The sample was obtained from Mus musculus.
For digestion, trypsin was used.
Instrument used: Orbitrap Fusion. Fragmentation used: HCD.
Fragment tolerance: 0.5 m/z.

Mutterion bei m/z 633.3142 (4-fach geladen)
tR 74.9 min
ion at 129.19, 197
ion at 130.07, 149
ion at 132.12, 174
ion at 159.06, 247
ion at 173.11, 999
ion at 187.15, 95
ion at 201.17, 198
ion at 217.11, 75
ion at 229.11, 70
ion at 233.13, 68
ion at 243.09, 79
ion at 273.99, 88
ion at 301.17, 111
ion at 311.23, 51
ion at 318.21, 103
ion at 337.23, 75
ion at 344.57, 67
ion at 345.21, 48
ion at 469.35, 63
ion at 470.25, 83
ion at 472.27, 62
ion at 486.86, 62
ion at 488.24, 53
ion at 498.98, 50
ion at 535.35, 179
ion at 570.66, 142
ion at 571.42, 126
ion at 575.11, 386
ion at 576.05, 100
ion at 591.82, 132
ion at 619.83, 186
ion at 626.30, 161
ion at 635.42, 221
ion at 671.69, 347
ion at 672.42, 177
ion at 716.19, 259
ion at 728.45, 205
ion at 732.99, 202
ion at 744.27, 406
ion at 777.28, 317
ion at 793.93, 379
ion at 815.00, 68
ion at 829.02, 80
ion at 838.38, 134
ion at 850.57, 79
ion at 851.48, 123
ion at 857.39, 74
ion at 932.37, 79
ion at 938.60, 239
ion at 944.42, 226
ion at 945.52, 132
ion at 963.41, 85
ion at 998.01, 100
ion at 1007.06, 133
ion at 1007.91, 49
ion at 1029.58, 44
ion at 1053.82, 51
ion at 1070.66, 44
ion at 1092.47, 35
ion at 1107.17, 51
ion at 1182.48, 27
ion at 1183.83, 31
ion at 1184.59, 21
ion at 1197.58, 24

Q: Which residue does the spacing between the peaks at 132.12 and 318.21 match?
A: Observed difference: 186.09. Matching residue: tryptophan (W). Residue mass: 186.08.

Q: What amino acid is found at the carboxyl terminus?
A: Residue: leucine or isoleucine (L/I).

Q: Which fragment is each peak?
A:
- y1 +L, 132.12
- y2 +W, 318.21
- y12²⁺, 793.93
- y13²⁺ +D, 851.48
- y18³⁺, 777.28
- b2 +SI, 201.17
- b4 +DR, 472.27
- b6 +PF, 716.19
- b8 +ID, 944.42
- b15²⁺, 938.60
- b15³⁺, 626.30
- b16²⁺ +H, 1007.06
- b16³⁺, 671.69
- b18²⁺ +LS, 1107.17
- y10-H2O²⁺, 672.42
- b16-H2O²⁺, 998.01
- a2, 173.11
- immonium W, 159.06
- b8+i, 945.52

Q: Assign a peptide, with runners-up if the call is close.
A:
  SIDRPFIDPQRYEEEHLSWL (confidence 0.99)

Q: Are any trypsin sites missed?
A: Uncut after R11; total 1.

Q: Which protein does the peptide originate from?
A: Vacuolar protein sorting-associated protein 18 homolog (Vps18, Q8R307), residues 954 to 973.